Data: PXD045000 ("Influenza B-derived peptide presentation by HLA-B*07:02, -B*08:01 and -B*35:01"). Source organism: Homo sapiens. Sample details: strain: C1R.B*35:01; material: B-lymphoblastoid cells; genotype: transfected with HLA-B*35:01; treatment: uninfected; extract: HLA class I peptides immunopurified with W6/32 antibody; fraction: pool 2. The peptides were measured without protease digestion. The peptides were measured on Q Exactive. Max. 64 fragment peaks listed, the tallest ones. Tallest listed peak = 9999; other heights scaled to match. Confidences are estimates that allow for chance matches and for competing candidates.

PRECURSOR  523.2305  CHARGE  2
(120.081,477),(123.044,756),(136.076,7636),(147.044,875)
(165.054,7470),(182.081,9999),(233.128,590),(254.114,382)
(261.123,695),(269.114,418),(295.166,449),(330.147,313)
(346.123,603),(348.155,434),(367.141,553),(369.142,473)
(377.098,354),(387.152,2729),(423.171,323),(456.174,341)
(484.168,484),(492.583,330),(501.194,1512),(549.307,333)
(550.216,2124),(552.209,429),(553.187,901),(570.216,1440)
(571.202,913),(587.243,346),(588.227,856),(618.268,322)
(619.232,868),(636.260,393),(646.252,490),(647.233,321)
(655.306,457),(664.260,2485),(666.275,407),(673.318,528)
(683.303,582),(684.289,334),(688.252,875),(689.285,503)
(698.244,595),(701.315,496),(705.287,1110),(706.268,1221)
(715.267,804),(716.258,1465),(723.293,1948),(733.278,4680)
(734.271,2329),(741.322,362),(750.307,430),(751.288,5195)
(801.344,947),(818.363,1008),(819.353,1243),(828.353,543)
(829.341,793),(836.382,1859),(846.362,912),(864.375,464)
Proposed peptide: PDSSYNSLY
Confidence in the match: likely
Alternatives: YPSSDNSLY (long shot)
Another sequence also explains some of the peaks.
Neutral mass: 1044.446 Da
What each peak is for the first candidate: y1 at 182.081; y2 at 295.166; b4 at 387.152; b5 at 550.216; b6 at 664.260; b7 at 751.288; b8 at 864.375; b4-H2O at 369.142; b6-H2O at 646.252; b6-NH3 at 647.233; b7-H2O at 733.278; b7-NH3 at 734.271; b8-H2O at 846.362; a6 at 636.260; a7 at 723.293; a8 at 836.382; Imm-Y at 136.076